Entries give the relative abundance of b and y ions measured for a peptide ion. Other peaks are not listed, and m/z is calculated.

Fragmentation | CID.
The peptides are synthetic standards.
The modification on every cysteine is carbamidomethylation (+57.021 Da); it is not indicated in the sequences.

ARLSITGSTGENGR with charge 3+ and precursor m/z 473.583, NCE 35
171.12	6	b3++
175.12	34	y1
228.15	21	b2
232.14	33	y2
238.12	7	y4++
266.63	42	y5++
271.18	10	b5++
317.15	164	y6++
321.70	96	b6++
341.23	48	b3
346.18	191	y3
350.21	35	b7++
360.67	77	y7++
389.18	109	y8++
393.73	146	b8++
428.26	58	b4
439.70	123	y9++
444.25	544	b9++
475.23	11	y4
496.24	25	y10++
532.25	999	y5
537.28	159	b11++
541.35	141	b5
594.30	165	b12++
596.30	28	y12++
633.30	155	y6
642.39	157	b6
674.35	7	y13++
699.41	69	b7
720.33	36	y7
777.35	32	y8
786.45	79	b8
878.40	2	y9
887.49	26	b9
944.52	2	b10

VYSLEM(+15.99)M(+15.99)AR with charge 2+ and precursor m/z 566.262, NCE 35
175.12	20	y1
246.16	27	y2
263.14	221	b2
270.62	1	y4++
335.14	21	y5++
350.17	104	b3
391.68	26	y6++
393.19	59	y3
435.20	315	y7++
463.26	25	b4
516.73	223	y8++
540.23	194	y4
592.30	42	b5
669.27	394	y5
739.33	23	b6
782.35	197	y6
869.39	999	y7
886.37	24	b7
957.41	50	b8
1032.45	21	y8

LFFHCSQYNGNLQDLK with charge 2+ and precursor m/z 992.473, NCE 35
375.22	141	y3
408.23	35	b3
451.24	5	y8++
503.28	121	y4
532.77	10	y9++
545.29	228	b4
599.26	25	b9++
616.37	172	y5
640.32	13	y11++
684.79	94	b11++
705.32	329	b5
720.33	32	y12++
730.41	111	y6
787.43	358	y7
788.86	888	y13++
792.35	165	b6
805.36	88	b13++
862.88	999	b14++
901.47	576	y8
919.42	243	b15++
920.41	475	b7
935.93	205	y15++
1064.54	529	y9
1083.47	535	b8
1192.60	166	y10
1197.51	413	b9
1254.54	105	b10
1279.63	791	y11
1368.58	165	b11
1439.66	668	y12
1481.66	327	b12
1576.72	136	y13
1609.72	273	b13
1724.75	647	b14

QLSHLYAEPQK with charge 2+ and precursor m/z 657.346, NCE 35
242.15	67	b2
275.17	18	y2
290.17	1	b5++
329.18	21	b3
368.19	14	y6++
372.22	999	y3
424.73	14	y7++
466.24	54	b4
471.74	5	b8++
493.26	170	y8++
501.27	215	y4
520.26	15	b9++
536.77	325	y9++
572.30	352	y5
579.32	172	b5
584.29	32	b10++
593.32	116	y10++
735.37	696	y6
742.39	109	b6
813.43	120	b7
848.45	381	y7
942.47	565	b8
985.51	203	y8
1039.52	21	b9
1072.54	539	y9
1167.58	111	b10
1185.63	28	y10

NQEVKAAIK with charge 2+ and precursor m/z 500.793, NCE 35
147.11	64	y1
243.11	299	b2
260.20	82	y2
265.69	1	y5++
315.22	8	y6++
331.23	70	y3
335.68	4	b6++
371.20	46	b7++
372.15	247	b3
379.74	27	y7++
402.27	257	y4
427.74	92	b8++
443.77	231	y8++
471.22	143	b4
530.37	208	y5
599.31	15	b5
629.43	406	y6
670.35	38	b6
741.39	164	b7
758.48	999	y7
854.47	307	b8
886.54	50	y8

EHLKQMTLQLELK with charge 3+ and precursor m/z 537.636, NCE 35
195.12	3	y3++
260.20	621	y2
267.11	130	b2
315.69	68	y5++
318.68	8	b5++
372.24	121	y6++
380.19	145	b3
384.20	56	b6++
389.24	138	y3
422.76	173	y7++
434.72	178	b7++
488.28	144	y8++
491.26	221	b8++
502.32	455	y4
508.29	88	b4
552.31	59	y9++
555.29	78	b9++
611.83	202	b10++
616.36	999	y10++
630.38	704	y5
636.35	50	b5
672.90	986	y11++
676.36	533	b11++
732.90	146	b12++
741.43	64	y12++
743.47	475	y6
767.39	27	b6
844.51	359	y7
868.43	41	b7
975.55	52	y8
981.52	33	b8
1103.61	25	y9
1109.58	3	b9

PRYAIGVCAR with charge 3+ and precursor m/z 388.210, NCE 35
175.12	23	y1
203.60	109	y3++
209.12	14	b3++
244.63	81	b4++
246.16	115	y2
253.13	127	y4++
254.16	18	b2
281.64	284	y5++
301.18	354	b5++
329.69	105	b6++
338.18	87	y6++
373.70	23	y7++
379.22	352	b7++
406.19	999	y3
417.22	42	b3
455.23	5	y8++
459.24	44	b8++
488.26	440	b4
494.76	9	b9++
505.26	157	y4
533.28	12	y9++
562.28	784	y5
601.35	326	b5
658.37	285	b6
675.36	19	y6
746.40	3	y7
757.44	41	b7
917.47	1	b8

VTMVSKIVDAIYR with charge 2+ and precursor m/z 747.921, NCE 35
201.12	1	b2
323.68	11	b6++
332.16	98	b3
338.18	75	y2
380.23	8	b7++
425.25	28	y7++
431.23	161	b4
451.27	77	y3
487.27	26	b9++
489.29	110	y8++
518.26	72	b5
522.30	999	y4
532.81	77	y9++
579.33	27	b11++
582.34	201	y10++
637.33	286	y5
646.36	117	b6
647.86	257	y11++
660.87	67	b12++
698.39	281	y12++
736.40	624	y6
759.44	203	b7
849.48	927	y7
858.51	154	b8
973.54	543	b9
977.58	374	y8
1044.58	32	b10
1064.61	827	y9
1157.66	39	b11
1163.68	161	y10
1294.72	42	y11
1320.72	59	b12
1395.77	8	y12

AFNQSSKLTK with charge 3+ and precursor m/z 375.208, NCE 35
147.11	4	y1
181.13	1	y3++
219.11	183	b2
248.16	7	y2
288.69	6	y5++
332.21	15	y6++
333.16	6	b3
361.24	14	y3
396.23	33	y7++
438.73	1	b8++
453.26	999	y8++
461.21	2	b4
489.26	7	b9++
489.34	7	y4
526.79	166	y9++
548.25	3	b5
576.37	2	y5
635.28	1	b6
663.40	17	y6
763.37	1	b7
791.46	1	y7
876.46	1	b8